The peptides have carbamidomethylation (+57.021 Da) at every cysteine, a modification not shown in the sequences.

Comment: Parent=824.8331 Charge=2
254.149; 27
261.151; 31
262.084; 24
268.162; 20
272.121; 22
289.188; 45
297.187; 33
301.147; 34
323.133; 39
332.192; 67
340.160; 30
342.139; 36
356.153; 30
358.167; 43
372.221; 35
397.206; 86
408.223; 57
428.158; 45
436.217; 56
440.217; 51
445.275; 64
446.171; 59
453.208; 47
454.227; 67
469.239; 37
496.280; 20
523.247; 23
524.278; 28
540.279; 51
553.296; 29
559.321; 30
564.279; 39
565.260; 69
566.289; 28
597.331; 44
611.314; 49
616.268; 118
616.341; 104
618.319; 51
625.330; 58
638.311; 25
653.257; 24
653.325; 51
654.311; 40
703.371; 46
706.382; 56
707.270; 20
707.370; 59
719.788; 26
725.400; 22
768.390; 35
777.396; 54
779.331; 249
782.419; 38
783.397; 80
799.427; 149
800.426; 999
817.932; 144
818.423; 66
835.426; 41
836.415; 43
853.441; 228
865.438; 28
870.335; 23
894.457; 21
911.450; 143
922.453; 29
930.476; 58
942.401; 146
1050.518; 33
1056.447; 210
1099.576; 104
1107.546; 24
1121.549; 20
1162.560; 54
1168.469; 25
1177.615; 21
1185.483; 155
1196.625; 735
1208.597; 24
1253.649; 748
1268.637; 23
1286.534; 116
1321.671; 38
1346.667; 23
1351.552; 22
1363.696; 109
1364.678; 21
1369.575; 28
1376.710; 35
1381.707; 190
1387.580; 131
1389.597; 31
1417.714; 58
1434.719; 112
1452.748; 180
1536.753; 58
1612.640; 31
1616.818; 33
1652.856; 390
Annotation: y3 +YDR at 453.208; y4 +Y at 616.268; y5 +Y at 779.331; y6 +Y at 942.401; y7 +N at 1056.447; y8 +E at 1185.483; y9 +T at 1286.534; y10 +T at 1387.580; b2 +TC at 262.084; b6 at 707.270; b7 +Y at 870.335; y8-NH3 at 1168.469; y10-H2O at 1369.575; b4-H2O at 446.171
Candidates:
- TCTTENYYYYDR, very high
Matched intensity: 16%
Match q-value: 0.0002
From protein: Prostate and testis expressed protein 13 (Pate13, D3YWX3)
Measured neutral mass: 1647.652 Da
Order not shown by the fragments: T1-C2, Y10-R12

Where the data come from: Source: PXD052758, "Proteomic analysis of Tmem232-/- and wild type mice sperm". The biological material was derived from Mus musculus. Sample details: material: sperm from caudal epididymis; time: 8 weeks old; multiplexed genotypes: Tmem232 knockout and wild type. enzyme=trypsin. The mass spectrometer used for acquisition was timsTOF Pro. Processing: isotope clusters collapsed and converted to charge 1; other peaks left as measured.